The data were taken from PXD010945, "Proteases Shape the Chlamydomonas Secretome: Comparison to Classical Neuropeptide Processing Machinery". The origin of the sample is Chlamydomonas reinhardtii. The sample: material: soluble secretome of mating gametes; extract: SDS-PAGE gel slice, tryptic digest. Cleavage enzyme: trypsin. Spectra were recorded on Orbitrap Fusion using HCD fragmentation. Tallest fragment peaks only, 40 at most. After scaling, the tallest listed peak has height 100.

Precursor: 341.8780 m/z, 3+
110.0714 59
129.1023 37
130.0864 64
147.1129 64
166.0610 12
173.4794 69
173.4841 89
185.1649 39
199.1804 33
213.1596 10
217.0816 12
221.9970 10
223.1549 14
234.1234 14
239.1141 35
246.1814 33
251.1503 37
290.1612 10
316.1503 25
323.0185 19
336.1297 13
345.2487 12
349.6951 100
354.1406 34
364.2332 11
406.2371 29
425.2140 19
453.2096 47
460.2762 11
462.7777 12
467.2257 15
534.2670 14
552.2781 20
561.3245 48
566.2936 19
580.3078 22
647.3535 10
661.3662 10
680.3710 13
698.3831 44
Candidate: VLLHTDVVK
Certainty: confident
Theoretical neutral mass: 1022.6124 Da
Mass error: -0.3 ppm
Share of listed intensity explained: 70%
Backbone bonds with an ion: 8 of 8
Protein match: Guanosine nucleotide diphosphate dissociation inhibitor (CHLRE_09g388467v5, A8J146)
Taxon: Chlamydomonas reinhardtii
Order not shown by the fragments: none
Marked peaks: y1 (147.1129) | y2 (246.1814) | y3 (345.2487) | y4 (460.2762) | y5 (561.3245) | y6 (698.3831) | y6 2+ (349.6951) | y7 2+ (406.2371) | y8 2+ (462.7777) | b2 (213.1596) | y1-H2O (129.1023) | y1-NH3 (130.0864) | y6-H2O (680.3710) | b6-H2O (661.3662) | a2 (185.1649) | int TD (217.0816) | int LH-CO (223.1549) | int HT (239.1141) | int LH (251.1503) | int TDV (316.1503) | int HTD-H2O (336.1297) | int HTD (354.1406) | int LLH (364.2332) | int HTDV (453.2096) | int LHTD (467.2257) | immonium H (110.0714)